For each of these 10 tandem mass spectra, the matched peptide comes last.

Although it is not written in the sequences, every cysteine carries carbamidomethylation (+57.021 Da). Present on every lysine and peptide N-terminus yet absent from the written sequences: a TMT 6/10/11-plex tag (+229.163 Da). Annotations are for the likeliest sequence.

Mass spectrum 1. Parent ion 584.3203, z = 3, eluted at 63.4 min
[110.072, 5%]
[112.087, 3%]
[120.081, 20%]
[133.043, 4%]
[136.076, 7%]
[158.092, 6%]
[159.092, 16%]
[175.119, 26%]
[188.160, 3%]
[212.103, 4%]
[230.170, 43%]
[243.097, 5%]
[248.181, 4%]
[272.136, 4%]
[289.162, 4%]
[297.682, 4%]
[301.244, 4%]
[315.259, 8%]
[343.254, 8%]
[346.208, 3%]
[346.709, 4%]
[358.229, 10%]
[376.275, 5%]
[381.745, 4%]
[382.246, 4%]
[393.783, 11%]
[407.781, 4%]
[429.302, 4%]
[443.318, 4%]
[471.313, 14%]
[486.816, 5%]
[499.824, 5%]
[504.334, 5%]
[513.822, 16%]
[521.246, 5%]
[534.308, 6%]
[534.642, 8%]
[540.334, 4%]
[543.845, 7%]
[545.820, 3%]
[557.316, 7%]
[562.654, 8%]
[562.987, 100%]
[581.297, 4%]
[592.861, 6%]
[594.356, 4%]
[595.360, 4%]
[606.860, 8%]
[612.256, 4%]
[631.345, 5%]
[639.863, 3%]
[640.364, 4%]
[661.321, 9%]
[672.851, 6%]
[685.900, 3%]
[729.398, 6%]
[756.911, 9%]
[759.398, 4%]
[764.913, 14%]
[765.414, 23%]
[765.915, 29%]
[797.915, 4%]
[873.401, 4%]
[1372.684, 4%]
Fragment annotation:
mz,ion
112.09,imm. R-NH3
158.09,y1-NH3
159.09,imm. W
175.12,y1
230.17,whole tag
272.14,y2-NH3
289.16,y2
315.26,a1
343.25,b1
407.78,b3²⁺
429.30,a2
545.82,b5²⁺
562.99,p-CH4SO³⁺
661.32,y4
873.40,y6-CH4SO
Peptide call: INKM[Oxidation]EWWNR
Confidence: 98%
Runners-up: none found
Precursor error: +0.0 ppm; Bonds covered: 5 of 8; Protein's organism: Mus musculus; Observed mass: 1749.939 Da; Order taken from the database: N2-K3, M4-E5

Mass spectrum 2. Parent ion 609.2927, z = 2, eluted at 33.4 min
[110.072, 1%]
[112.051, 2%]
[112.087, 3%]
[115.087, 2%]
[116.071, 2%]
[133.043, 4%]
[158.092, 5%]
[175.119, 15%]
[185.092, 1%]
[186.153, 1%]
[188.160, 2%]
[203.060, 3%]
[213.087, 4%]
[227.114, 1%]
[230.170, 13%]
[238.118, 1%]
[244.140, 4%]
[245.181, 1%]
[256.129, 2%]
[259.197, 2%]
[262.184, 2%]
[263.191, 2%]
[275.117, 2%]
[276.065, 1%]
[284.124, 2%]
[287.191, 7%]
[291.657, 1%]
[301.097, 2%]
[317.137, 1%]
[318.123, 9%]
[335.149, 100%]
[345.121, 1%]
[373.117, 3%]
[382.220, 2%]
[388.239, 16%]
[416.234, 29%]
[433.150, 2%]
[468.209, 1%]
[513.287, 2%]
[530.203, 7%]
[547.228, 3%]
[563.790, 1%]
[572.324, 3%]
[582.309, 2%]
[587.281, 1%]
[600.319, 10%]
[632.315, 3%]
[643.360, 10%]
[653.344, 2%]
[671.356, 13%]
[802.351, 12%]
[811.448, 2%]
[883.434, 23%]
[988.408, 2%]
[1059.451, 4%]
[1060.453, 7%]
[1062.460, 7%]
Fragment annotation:
mz,ion
112.09,imm. R-NH3
133.04,imm. C(cam)
158.09,y1-NH3
175.12,y1
185.09,int PS
213.09,int PD
230.17,whole tag
238.12,int PSA-H2O
256.13,int PSA
259.20,a1
276.07,int DC
284.12,int APD
287.19,b1
317.14,y2-H2O
318.12,y2-NH3
335.15,y2
373.12,int PDC
388.24,a2
416.23,b2
433.15,y3-NH3
468.21,int PSAPD
513.29,b3
530.20,y4-NH3
547.23,y4
572.32,a4
582.31,b4-H2O
600.32,b4
643.36,a5
653.34,b5-H2O
671.36,b5
802.35,y7
883.43,b7
Peptide call: GEPSAPDCR
Confidence: 99%
Runners-up: none found
Precursor error: -0.1 ppm; Bonds covered: 7 of 8; Protein's organism: Mus musculus; Observed mass: 1216.571 Da; Order taken from the database: P6-D7

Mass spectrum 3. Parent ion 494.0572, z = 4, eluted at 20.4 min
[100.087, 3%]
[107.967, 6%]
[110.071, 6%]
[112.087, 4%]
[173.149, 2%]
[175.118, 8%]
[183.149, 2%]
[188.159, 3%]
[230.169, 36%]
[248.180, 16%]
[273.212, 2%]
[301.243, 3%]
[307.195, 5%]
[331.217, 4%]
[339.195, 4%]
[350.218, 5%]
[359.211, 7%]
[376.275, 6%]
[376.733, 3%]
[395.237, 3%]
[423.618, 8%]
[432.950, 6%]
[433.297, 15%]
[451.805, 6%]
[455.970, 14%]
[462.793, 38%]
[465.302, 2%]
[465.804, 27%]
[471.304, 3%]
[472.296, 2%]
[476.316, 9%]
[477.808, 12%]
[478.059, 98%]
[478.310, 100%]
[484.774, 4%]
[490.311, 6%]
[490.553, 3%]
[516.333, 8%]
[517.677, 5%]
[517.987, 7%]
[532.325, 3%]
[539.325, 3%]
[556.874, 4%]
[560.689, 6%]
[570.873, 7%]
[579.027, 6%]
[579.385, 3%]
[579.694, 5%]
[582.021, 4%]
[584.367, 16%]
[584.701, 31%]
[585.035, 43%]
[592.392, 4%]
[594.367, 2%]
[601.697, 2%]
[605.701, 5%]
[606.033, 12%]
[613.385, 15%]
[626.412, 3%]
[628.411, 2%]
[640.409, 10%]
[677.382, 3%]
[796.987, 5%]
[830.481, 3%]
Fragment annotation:
mz,ion
112.09,imm. R-NH3
230.17,whole tag
307.20,y4-CH4SO²⁺
331.22,a1
339.20,y4²⁺
359.21,b1
376.28,y1
432.95,b7³⁺
433.30,y2
465.30,b8³⁺
465.80,b4²⁺
472.30,b2
478.06,p-CH4SO⁴⁺
478.31,p-CH4SO⁴⁺ isotope
516.33,y3-CH4SO
570.87,b6²⁺
613.39,y4-CH4SO
640.41,b7-NH3²⁺
677.38,y4
Peptide call: EITKPLRPM[Oxidation]GK
Confidence: 90%
Runners-up: none found
Precursor error: -5.8 ppm; Bonds covered: 8 of 10; Protein's organism: Mus musculus; Observed mass: 1972.200 Da; Order taken from the database: T3-K4, P5-L6

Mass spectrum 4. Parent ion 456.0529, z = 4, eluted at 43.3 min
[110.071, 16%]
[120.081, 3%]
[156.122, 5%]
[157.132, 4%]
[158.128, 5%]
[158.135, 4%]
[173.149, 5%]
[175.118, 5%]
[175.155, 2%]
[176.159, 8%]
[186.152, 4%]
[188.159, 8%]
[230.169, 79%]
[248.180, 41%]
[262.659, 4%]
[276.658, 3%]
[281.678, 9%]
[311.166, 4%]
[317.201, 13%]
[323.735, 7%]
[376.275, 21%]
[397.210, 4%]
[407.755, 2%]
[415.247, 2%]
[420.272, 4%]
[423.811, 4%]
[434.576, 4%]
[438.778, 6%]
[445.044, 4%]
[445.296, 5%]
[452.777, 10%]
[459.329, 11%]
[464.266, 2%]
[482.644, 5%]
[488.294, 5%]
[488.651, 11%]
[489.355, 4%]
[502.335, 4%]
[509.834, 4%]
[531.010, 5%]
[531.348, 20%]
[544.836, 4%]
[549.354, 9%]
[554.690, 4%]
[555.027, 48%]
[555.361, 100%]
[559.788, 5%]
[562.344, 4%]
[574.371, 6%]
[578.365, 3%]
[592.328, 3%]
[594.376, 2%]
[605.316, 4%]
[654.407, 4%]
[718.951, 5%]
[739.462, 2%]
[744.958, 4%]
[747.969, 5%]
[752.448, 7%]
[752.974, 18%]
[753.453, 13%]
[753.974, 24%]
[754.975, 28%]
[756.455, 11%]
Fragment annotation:
mz,ion
230.17,whole tag
317.20,b1
376.28,y1
423.81,y3²⁺
452.78,b4²⁺
459.33,y4²⁺
482.64,b7³⁺
488.29,b5²⁺
502.34,y7³⁺
544.84,b6²⁺
574.37,y6²⁺
Peptide call: SKTEALKK
Confidence: 90%
Runners-up: none found
Precursor error: -4.5 ppm; Bonds covered: 6 of 7; Protein's organism: Mus musculus; Observed mass: 1820.182 Da; Order taken from the database: T3-E4

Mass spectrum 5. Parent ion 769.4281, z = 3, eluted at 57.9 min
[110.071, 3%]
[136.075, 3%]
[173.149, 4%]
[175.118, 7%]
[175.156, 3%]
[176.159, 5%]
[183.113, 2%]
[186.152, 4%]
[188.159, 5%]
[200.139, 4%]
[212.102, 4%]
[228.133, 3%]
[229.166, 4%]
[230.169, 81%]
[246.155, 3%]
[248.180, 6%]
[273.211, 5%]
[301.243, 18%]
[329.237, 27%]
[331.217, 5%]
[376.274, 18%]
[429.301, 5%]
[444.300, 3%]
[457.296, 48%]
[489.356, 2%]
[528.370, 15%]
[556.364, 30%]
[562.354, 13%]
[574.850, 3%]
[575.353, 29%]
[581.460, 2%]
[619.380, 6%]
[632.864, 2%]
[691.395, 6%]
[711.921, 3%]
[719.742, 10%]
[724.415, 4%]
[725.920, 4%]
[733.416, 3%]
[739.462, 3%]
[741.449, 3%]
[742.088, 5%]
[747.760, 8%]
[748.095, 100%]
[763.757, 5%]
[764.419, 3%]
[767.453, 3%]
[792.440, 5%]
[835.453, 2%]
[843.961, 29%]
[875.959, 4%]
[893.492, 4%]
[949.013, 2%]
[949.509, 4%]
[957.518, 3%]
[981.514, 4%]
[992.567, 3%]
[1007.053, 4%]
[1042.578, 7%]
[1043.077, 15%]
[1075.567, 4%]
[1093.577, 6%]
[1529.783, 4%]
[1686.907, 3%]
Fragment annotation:
mz,ion
230.17,whole tag
301.24,a1
329.24,b1
376.27,y1
429.30,a2
457.30,b2
528.37,a3
556.36,b3
562.35,y2
575.35,y5²⁺
632.86,y6²⁺
691.40,y3
739.46,a5
748.10,p-CH4SO³⁺
763.76,p-NH3³⁺
767.45,b5
792.44,y4
843.96,y10-CH4SO²⁺
875.96,y10²⁺
1093.58,b8-CH4SO
1686.91,y10-CH4SO
Peptide call: VQVPNM[Oxidation]QDKTEWK
Confidence: 99%
Runners-up: none found
Precursor error: -3.6 ppm; Bonds covered: 10 of 12; Protein's organism: Mus musculus; Observed mass: 2305.262 Da; Order taken from the database: P4-N5, M6-Q7

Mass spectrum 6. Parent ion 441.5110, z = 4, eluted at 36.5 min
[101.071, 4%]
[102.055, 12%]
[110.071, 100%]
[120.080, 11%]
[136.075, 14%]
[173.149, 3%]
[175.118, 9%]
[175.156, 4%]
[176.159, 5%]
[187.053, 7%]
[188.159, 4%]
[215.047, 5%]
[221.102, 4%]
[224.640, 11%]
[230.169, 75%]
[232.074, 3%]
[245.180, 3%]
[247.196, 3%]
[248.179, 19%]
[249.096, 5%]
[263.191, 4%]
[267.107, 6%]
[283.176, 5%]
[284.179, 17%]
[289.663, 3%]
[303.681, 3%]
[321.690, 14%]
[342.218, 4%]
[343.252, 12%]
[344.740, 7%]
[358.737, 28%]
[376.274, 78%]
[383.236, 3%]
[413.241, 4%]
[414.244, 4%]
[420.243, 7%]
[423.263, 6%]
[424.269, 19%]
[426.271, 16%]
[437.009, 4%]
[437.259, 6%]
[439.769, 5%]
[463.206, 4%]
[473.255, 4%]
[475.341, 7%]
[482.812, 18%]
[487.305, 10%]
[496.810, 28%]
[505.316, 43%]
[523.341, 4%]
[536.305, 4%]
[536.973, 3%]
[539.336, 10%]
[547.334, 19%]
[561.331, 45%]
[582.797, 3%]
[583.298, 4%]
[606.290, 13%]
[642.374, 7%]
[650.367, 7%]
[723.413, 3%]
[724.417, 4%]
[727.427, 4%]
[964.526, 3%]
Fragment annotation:
mz,ion
102.06,imm. E
110.07,imm. H
136.08,imm. Y
230.17,whole tag
249.10,int EH-H2O
267.11,int EH
321.69,y3²⁺
358.74,b2²⁺
376.27,y1
420.24,b6³⁺
437.01,p-H2O⁴⁺
437.26,p-H2O⁴⁺ isotope
487.31,y2-H2O
496.81,b4²⁺
505.32,y2
561.33,b5²⁺
642.37,y3
Peptide call: KEYLEHEK
Confidence: 98%
Runners-up: none found
Precursor error: -4.8 ppm; Bonds covered: 5 of 7; Protein's organism: Mus musculus; Observed mass: 1762.015 Da; Order taken from the database: K1-E2, Y3-L4

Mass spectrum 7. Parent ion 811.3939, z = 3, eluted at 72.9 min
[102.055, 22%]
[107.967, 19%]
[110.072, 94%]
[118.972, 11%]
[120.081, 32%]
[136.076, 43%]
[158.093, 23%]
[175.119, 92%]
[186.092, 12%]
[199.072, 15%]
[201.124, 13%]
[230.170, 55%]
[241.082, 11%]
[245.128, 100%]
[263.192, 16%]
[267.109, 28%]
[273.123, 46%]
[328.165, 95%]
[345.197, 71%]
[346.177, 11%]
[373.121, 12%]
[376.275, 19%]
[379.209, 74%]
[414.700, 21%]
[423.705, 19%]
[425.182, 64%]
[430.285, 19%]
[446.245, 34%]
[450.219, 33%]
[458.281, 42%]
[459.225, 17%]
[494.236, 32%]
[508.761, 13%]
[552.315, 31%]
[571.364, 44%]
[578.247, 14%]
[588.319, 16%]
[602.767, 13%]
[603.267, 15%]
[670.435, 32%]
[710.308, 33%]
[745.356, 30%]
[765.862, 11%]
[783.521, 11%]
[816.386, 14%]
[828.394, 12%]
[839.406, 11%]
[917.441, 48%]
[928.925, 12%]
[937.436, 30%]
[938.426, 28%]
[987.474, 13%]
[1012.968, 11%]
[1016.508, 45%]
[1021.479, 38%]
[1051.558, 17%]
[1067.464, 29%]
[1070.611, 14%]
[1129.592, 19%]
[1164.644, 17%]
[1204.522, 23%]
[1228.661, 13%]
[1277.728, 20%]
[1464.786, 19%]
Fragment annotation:
mz,ion
102.06,imm. E
110.07,imm. H
120.08,imm. F
158.09,y1-NH3
175.12,y1
230.17,whole tag
379.21,y3
446.25,b2
494.24,y4
602.77,y10²⁺
603.27,y10²⁺ isotope
710.31,y6
745.36,b5
828.39,b6-H2O
917.44,b7
938.43,y8
1016.51,b8
1067.46,y9
1129.59,b9
1204.52,y10
1228.66,b10
Peptide call: SEPSDTAVLVHEIDTDDGFR
Confidence: 99%
Runners-up: none found
Precursor error: -4.4 ppm; Bonds covered: 12 of 19; Protein's organism: Mus musculus; Observed mass: 2431.160 Da; Order taken from the database: S1-E2, P3-D5, T6-A7, I13-D14, T15-D16, G18-F19

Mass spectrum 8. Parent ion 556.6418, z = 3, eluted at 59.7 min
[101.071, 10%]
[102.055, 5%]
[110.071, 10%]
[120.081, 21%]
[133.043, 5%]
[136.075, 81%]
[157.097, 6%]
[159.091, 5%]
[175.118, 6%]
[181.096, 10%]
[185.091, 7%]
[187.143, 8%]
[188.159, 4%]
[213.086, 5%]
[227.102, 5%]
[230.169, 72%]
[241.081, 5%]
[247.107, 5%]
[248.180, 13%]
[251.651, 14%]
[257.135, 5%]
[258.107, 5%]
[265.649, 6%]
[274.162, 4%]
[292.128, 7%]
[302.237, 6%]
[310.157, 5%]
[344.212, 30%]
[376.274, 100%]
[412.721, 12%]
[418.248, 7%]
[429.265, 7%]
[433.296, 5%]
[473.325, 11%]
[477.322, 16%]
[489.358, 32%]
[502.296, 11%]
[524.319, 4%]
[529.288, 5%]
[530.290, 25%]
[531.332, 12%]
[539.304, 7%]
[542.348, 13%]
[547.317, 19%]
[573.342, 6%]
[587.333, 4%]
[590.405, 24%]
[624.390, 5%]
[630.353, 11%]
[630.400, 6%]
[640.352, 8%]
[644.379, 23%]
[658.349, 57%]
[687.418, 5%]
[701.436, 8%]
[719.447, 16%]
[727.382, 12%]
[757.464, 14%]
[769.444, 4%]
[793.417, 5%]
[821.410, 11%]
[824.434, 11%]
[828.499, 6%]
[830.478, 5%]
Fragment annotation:
mz,ion
101.07,imm. Q
102.06,imm. E
136.08,imm. Y
159.09,imm. W
230.17,whole tag
258.11,int QE
292.13,int QY
344.21,b1
376.27,y1
489.36,y2
502.30,a2
530.29,b2
590.41,y3
630.35,a3
658.35,b3
701.44,y4-H2O
719.45,y4
793.42,a4
821.41,b4
830.48,y5-NH3
Peptide call: NWQYQETIK
Confidence: 99%
Runners-up: none found
Precursor error: -2.9 ppm; Bonds covered: 8 of 8; Protein's organism: Mus musculus; Observed mass: 1666.904 Da; Order taken from the database: none

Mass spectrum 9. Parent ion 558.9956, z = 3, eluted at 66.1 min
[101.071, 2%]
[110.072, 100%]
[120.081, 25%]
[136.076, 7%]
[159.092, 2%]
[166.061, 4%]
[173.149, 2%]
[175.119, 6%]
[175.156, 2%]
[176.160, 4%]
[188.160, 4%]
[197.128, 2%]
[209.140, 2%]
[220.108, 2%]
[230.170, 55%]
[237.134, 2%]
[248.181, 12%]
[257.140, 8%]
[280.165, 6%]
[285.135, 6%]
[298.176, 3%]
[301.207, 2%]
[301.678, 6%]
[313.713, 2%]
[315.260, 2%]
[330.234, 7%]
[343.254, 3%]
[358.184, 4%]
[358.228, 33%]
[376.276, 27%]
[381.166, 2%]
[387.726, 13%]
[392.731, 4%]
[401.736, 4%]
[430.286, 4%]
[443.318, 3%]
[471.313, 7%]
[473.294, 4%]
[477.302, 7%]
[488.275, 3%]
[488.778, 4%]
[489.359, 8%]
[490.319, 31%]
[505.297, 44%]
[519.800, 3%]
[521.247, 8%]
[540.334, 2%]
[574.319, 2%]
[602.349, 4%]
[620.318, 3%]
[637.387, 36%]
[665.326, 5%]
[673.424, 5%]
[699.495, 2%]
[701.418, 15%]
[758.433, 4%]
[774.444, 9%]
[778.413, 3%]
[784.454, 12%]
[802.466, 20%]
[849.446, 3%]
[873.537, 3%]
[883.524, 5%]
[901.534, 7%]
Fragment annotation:
mz,ion
101.07,imm. Q
110.07,imm. H
120.08,imm. F
197.13,int PV
209.14,int VH-CO
230.17,whole tag
237.13,int VH
257.14,int HF-CO
280.17,int PVT-H2O
285.14,int HF
298.18,int PVT
330.23,a1
358.23,b1
376.28,y1
387.73,y4²⁺
473.29,y2-NH3
477.30,a2
488.28,b2-NH3
490.32,y2
505.30,b2
519.80,b7²⁺
602.35,b3
637.39,y3
673.42,a4
701.42,b4
774.44,y4
784.45,b5-H2O
802.47,b5
873.54,a6
883.52,b6-H2O
901.53,b6
Peptide call: QFPVTVHFNK
Confidence: 99%
Runners-up: none found
Precursor error: -0.6 ppm; Bonds covered: 9 of 9; Protein's organism: Mus musculus; Observed mass: 1673.965 Da; Order taken from the database: none

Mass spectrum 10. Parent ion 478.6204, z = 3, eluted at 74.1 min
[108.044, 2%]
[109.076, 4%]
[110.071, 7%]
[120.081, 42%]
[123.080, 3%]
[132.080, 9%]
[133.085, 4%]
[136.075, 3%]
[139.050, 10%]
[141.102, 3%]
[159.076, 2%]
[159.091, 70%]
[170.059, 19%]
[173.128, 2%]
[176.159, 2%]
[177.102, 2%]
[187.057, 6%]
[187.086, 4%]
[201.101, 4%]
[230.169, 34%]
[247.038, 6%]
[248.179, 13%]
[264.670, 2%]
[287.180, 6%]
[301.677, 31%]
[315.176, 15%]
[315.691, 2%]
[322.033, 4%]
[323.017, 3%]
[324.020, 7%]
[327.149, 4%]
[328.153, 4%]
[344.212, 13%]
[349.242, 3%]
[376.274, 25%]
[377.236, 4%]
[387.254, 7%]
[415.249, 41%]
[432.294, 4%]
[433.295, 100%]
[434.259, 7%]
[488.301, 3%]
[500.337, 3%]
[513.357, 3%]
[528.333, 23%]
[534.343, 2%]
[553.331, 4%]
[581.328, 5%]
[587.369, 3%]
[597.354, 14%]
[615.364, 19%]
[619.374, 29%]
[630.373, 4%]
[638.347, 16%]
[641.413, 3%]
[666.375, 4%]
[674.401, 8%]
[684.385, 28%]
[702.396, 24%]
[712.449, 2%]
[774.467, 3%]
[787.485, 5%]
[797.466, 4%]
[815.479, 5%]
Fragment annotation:
mz,ion
159.09,imm. W
230.17,whole tag
301.68,y3-NH3²⁺
344.21,b1
376.27,y1
387.25,a2
415.25,b2
433.30,y2
500.34,a3
528.33,b3
587.37,a4
597.35,b4-H2O
615.36,b4
619.37,y3
674.40,a5
684.39,b5-H2O
702.40,b5
787.49,a6
797.47,b6-H2O
815.48,b6
Peptide call: NALSSLWGK
Confidence: 99%
Runners-up: none found
Precursor error: -3.5 ppm; Bonds covered: 8 of 8; Protein's organism: Mus musculus; Observed mass: 1432.839 Da; Order taken from the database: none

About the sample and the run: The biological source of the sample is Mus musculus. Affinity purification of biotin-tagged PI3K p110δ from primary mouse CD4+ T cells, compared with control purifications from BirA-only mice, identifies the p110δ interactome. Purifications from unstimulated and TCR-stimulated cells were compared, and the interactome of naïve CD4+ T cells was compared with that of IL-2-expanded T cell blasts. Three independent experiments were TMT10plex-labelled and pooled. Experimental condition: material: CD4+ T cell blasts; extract: streptavidin affinity purification; mixed: p110δ-AviTag vs control pull-down, unstimulated vs TCR-stimulated. Digestion was done with trypsin. Instrument = Q Exactive Plus; fragmentation = HCD.